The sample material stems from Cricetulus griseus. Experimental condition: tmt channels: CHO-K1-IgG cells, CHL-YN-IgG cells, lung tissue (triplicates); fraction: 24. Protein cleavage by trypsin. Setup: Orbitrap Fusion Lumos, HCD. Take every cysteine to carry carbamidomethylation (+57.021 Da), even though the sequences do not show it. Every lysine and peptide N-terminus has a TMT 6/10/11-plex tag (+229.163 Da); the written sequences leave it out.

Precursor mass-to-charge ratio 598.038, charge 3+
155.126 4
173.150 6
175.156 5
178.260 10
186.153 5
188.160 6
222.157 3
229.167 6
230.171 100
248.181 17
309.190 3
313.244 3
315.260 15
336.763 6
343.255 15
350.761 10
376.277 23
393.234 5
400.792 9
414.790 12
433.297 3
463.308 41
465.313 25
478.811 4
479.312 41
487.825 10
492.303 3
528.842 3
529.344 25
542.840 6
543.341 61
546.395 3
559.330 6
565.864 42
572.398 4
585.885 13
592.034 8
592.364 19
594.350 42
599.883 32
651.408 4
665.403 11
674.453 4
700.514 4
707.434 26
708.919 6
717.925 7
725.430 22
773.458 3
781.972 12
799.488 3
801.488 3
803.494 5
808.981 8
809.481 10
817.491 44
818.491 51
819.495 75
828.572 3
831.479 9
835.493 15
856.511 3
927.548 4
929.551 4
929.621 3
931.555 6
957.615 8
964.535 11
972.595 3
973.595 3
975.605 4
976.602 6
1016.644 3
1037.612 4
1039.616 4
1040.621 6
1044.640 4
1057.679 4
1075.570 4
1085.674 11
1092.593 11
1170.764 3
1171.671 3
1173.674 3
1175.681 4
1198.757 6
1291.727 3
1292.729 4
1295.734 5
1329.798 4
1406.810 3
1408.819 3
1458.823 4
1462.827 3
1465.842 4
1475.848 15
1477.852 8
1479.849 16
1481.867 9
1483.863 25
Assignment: IKQEQLMSK
ID confidence: confident, 99%
Modified residues: only the fixed ones | Calculated mass: 1791.0897 Da | Matched intensity: 47% | Cleavages seen: 8 of 8 | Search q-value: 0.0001 | From protein: Small ribosomal subunit protein uS15m (Mrps15, A0A9J7GMX5) | Measured neutral mass: 1791.092 Da | Stretches of unproven order: none
What each peak is: 230.17: intact tag, 315.26: a1, 343.26: b1, 350.76: b2^2, 376.28: y1, 414.79: b3^2, 463.31: y2, 479.31: b4^2, 543.34: b5^2, 592.03: precursor-18^3, 592.36: precursor-17^3, 594.35: y3, 599.88: b6^2, 665.40: b7^2, 700.51: b2, 707.43: y4, 708.92: b8^2, 725.43: y8^2, 828.57: b3, 835.49: y5, 929.62: a4, 957.62: b4, 964.54: y6, 1057.68: a5, 1075.57: y7-17, 1085.67: b5, 1092.59: y7, 1170.76: a6, 1198.76: b6, 1329.80: b7